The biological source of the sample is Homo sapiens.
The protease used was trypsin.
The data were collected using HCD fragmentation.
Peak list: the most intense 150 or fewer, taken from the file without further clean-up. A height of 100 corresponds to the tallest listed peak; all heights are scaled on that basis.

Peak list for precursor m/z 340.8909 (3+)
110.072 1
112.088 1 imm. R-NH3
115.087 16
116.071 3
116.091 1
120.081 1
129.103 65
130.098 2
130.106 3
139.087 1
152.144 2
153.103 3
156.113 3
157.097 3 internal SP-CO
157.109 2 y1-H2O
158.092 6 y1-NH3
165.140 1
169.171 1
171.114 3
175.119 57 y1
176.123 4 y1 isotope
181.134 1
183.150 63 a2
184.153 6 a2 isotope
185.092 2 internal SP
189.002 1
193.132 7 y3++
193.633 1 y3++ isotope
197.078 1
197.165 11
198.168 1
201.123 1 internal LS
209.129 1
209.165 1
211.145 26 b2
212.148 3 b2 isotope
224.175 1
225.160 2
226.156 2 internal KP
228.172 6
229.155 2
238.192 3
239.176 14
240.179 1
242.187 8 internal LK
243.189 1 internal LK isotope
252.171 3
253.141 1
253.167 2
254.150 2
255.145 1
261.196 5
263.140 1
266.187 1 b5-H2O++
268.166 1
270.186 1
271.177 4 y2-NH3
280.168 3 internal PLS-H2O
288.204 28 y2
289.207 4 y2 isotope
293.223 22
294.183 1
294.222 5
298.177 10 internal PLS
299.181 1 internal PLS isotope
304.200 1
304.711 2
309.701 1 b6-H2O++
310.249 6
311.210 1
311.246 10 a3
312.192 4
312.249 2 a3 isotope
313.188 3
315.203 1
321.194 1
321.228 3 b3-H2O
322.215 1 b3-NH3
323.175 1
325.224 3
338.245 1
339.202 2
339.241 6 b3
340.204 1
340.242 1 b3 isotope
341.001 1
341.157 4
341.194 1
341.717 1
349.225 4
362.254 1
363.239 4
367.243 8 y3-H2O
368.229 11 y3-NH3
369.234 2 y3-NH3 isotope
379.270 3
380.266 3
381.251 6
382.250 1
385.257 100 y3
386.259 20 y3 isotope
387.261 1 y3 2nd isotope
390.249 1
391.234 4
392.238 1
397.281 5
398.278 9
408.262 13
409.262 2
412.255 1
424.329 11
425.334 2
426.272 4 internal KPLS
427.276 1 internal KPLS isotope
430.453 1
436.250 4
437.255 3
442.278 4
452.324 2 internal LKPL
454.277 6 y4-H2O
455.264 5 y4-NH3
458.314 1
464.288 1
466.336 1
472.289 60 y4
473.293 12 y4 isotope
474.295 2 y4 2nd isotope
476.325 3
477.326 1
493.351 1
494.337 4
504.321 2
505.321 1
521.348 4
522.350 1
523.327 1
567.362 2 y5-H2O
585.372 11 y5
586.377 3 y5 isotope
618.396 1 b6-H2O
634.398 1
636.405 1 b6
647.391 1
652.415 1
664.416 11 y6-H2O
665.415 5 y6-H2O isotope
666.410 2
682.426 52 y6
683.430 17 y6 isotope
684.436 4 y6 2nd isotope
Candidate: PLKPLSPLR [99%]
Mods: none
Formula: C48H85N13O11
Calculated monoisotopic mass: 1019.6492 Da
Cleavages seen: 7 of 8
Protein: 6-phosphofructo-2-kinase/fructose-2,6-bisphosphatase 2 (PFKFB2, O60825)
Position in protein: 488-496
Species: Homo sapiens
Order not fixed by the main ion series: P1-L2